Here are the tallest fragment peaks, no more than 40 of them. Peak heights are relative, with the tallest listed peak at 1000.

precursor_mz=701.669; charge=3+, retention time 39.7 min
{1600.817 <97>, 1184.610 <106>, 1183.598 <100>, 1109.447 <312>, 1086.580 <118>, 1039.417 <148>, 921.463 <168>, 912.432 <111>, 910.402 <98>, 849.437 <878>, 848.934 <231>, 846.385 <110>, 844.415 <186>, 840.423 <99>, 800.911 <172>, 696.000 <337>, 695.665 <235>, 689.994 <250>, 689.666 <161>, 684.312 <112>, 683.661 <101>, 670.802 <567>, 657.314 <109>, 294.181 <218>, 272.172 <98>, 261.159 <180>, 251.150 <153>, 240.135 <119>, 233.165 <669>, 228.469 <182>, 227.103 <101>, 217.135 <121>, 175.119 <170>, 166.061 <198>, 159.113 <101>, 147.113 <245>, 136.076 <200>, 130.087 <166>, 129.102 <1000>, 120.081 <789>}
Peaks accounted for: 147.113 (y1 +K); 1086.580 (y11); 844.415 (y16^2); 129.102 (y1-18); 130.087 (y1-17); 695.665 (precursor-18^3); 696.000 (precursor-17^3)
Possible sequences:
1. GATGEPEVM(+15.99)EPALEGTGKEGK - about even, 60%

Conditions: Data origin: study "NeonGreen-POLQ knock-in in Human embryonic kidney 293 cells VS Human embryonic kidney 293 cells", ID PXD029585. Species of origin: Homo sapiens. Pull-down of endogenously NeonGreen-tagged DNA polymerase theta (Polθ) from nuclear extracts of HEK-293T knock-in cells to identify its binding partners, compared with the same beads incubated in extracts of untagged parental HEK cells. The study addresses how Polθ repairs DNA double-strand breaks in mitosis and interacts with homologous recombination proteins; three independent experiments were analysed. Sample details: strain: HEK-293T; material: nuclear extract; extract: mNeonGreen-Trap immunoprecipitation. Digestion protease: trypsin. Mass spectrometer Orbitrap Exploris 480, fragmentation HCD.